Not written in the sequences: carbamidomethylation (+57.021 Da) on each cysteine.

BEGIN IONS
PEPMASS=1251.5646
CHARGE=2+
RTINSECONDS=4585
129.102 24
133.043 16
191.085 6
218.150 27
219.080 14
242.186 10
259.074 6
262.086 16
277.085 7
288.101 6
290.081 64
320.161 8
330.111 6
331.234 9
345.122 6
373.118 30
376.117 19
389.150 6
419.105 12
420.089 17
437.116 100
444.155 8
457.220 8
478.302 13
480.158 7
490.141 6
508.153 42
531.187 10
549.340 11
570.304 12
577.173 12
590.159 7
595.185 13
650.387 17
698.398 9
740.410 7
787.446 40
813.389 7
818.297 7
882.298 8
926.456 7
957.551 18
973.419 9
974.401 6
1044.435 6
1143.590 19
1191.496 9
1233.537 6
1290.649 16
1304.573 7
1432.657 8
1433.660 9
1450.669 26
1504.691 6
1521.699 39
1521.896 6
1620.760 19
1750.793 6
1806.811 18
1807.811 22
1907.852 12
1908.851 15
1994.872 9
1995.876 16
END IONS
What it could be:
1. CEM(+15.99)ASTGEVACFGEGIHTAFLKA - 0.99
Calculated mass: 2501.1025 Da
Cleavages seen: 12 of 22
Source protein: Carbamoyl-phosphate synthase [ammonia], mitochondrial (CPS1, P31327)
Protein's organism: Homo sapiens
Precursor neutral mass: 2501.115 Da
Fragment annotation:
a1 133.043
internal M(+15.99)A-CO 191.085
y2 218.150
internal M(+15.99)A 219.080
internal LK 242.186
internal EM(+15.99)-H2O 259.074
a2 262.086
internal EM(+15.99) 277.085
b2 290.081
internal TAF 320.161
y3 331.234
b3-CH4SO 373.118
b3-H2O 419.105
b3 437.116
b4-CH4SO 444.155
internal HTAF 457.220
y4 478.302
a4 480.158
b4-H2O 490.141
b4 508.153
b5-CH4SO 531.187
y5 549.340
b5-H2O 577.173
b5 595.185
y6 650.387
y7 787.446
b8-CH4SO 818.297
b8 882.298
y9 957.551

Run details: The material is from Homo sapiens. Conditions of this sample: clinical group: histologically normal; time: fetal; material: liver; extract: basic reversed-phase peptide fractionation; method: basic reversed-phase fractionation, LTQ Orbitrap Elite; fraction: 30. Peptide fragmentation: HCD.